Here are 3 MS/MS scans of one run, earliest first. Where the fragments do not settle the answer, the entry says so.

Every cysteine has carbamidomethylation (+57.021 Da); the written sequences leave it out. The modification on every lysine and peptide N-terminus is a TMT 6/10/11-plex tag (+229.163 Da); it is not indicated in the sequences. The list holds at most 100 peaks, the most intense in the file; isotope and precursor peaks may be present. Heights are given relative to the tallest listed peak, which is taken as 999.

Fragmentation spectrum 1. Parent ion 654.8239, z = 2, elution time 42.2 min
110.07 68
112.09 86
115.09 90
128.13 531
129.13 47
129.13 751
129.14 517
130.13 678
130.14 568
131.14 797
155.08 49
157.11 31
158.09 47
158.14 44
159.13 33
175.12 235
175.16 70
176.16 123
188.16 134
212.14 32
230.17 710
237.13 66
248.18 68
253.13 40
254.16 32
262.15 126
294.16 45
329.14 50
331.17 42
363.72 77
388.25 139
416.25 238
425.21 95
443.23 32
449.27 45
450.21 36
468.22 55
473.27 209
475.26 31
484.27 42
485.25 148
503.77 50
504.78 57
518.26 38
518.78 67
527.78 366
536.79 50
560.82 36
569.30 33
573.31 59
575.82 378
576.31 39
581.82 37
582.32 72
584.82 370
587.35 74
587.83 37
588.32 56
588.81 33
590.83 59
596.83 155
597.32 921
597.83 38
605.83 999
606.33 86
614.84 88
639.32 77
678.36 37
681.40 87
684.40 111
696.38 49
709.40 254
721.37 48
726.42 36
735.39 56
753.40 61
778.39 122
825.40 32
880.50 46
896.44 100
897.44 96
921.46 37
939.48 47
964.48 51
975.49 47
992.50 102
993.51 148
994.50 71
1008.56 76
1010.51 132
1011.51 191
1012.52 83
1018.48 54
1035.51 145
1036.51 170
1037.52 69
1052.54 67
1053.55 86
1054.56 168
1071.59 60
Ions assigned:
- precursor-H3PO4²⁺, 605.83
- reporter ion, 131.14
- reporter ion, 129.13
- tag ion, 230.17
- reporter ion, 130.13
- reporter ion, 130.14
- reporter ion, 128.13
- reporter ion, 129.14
- b_4-NH3, 709.40
- b_1, 416.25
- y_1, 175.12
- b_2, 473.27
- y_5-H3PO4, 485.25
- a_1, 388.25
- y_2, 262.15
- R-NH3 immonium, 112.09
- precursor-H3PO4²⁺+i, 606.33
- b_4²⁺, 363.72
- b_8-H3PO4²⁺, 518.78
- reporter ion, 129.13
- y_1-NH3, 158.09
- b_6, 880.50
- y_3-H3PO4, 331.17
- b_4, 726.42
- b_7-H3PO4²⁺, 475.26
- y_1-H2O, 157.11
Best match: WGPRPGS(+79.97)SR (80%) or WGPRPGSS(+79.97)R (20%)
The site of the modification is ambiguous.

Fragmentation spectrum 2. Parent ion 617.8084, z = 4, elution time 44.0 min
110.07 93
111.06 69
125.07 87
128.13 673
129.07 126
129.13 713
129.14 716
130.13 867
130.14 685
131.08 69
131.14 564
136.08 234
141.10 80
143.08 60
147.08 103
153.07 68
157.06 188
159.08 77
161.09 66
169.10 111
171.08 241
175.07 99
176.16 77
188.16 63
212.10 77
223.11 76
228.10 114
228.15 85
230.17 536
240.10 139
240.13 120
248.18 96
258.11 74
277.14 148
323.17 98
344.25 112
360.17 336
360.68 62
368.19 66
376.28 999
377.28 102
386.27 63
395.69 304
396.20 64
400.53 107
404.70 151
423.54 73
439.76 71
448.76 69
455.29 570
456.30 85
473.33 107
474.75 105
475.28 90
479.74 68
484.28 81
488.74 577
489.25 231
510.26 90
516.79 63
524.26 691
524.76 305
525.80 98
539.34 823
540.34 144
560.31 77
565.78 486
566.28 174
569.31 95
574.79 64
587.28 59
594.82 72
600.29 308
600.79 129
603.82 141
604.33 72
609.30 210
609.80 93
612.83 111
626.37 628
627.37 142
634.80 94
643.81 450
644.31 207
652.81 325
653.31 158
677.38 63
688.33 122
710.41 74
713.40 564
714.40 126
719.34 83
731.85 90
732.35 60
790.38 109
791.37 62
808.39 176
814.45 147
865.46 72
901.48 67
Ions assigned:
- y_1, 376.28
- reporter ion, 130.13
- y_2, 539.34
- reporter ion, 129.14
- reporter ion, 129.13
- b_8²⁺, 524.26
- reporter ion, 130.14
- reporter ion, 128.13
- y_3, 626.37
- b_7²⁺, 488.74
- b_2-H3PO4, 455.29
- reporter ion, 131.14
- y_4, 713.40
- tag ion, 230.17
- b_9-H2O²⁺, 565.78
- b_4-H2O²⁺, 360.17
- b_11-H2O²⁺, 652.81
- b_8²⁺+i, 524.76
- b_5-H2O²⁺, 395.69
- Y immonium, 136.08
- b_7²⁺+i, 489.25
- b_10-H2O²⁺, 609.30
- internal-SS-H2O, 157.06
- b_5, 808.39
- b_9-H2O²⁺+i, 566.28
- b_11-H2O²⁺+i, 653.31
- b_5²⁺, 404.70
- b_2²⁺, 277.14
- y_5, 814.45
- y_2+i, 540.34
- y_3+i, 627.37
- y_4+i, 714.40
- b_12-H2O²⁺, 688.33
- internal-APA, 240.13
- b_11-H3PO4²⁺, 612.83
- internal-AP, 169.10
- b_5-H2O, 790.38
- internal-SS-CO, 147.08
- y_1+i, 377.28
- internal-SS, 175.07
- b_9-H3PO4²⁺, 525.80
- b_10-H3PO4²⁺, 569.31
- b_10-H2O²⁺+i, 609.80
- b_8-H3PO4²⁺, 475.28
- b_13-H2O²⁺, 731.85
- b_2-H3PO4²⁺, 228.15
- b_2-H3PO4+i, 456.30
- b_4-H2O, 719.34
- internal-AP-CO, 141.10
- internal-SA, 159.08
- b_5-H3PO4, 710.41
- b_7-H3PO4²⁺, 439.76
- internal-SA-CO, 131.08
- b_7-H2O²⁺, 479.74
- y_6, 901.48
- b_5-H2O²⁺+i, 396.20
- b_9²⁺, 574.79
- b_1, 386.27
- b_4-H2O²⁺+i, 360.68
- b_5-NH3, 791.37
- b_13-H2O²⁺+i, 732.35
- internal-AA, 143.08
Best match: RS(+79.97)PSAPAATSSASSSTSSYK (99%)

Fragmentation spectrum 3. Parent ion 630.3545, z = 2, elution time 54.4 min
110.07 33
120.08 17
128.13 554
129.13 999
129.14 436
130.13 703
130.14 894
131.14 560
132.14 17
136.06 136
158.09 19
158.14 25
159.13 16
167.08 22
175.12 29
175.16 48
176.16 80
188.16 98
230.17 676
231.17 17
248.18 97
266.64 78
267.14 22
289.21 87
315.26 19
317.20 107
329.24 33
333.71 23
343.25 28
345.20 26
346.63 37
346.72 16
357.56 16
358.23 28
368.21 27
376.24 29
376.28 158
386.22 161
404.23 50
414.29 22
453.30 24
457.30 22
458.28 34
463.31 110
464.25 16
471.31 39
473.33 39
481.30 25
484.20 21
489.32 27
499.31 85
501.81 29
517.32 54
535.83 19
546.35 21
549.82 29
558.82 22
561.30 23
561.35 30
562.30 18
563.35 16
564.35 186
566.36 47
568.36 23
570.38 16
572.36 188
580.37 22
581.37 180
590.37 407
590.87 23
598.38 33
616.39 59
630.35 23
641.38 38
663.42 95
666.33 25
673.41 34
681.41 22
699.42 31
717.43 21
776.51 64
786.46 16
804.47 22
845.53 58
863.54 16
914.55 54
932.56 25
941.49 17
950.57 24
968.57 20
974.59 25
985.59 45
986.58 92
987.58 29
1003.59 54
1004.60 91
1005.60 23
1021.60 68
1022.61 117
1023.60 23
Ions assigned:
- reporter ion, 129.13
- reporter ion, 130.14
- reporter ion, 130.13
- tag ion, 230.17
- reporter ion, 131.14
- reporter ion, 128.13
- reporter ion, 129.14
- y_3, 564.35
- precursor-H3PO4²⁺, 581.37
- b_2-H3PO4, 386.22
- y_1, 376.28
- y_2, 463.31
- b_1, 317.20
- y_4, 663.42
- a_1, 289.21
- b_3-H3PO4, 499.31
- y_5, 776.51
- y_6-H3PO4, 845.53
- b_4-H3PO4, 598.38
- b_5-H3PO4, 699.42
- precursor²⁺, 630.35
- y_3-H2O, 546.35
- b_2, 484.20
- reporter ion+i, 132.14
- tag ion+i, 231.17
- b_6-H3PO4, 786.46
Best match: SS(+79.97)LVTSK (98%)

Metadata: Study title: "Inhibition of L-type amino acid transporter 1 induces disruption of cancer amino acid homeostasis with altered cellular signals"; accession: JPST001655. Taxonomy: Homo sapiens. Proteins were subjected to digestion with trypsin. The measurements were made on Q Exactive.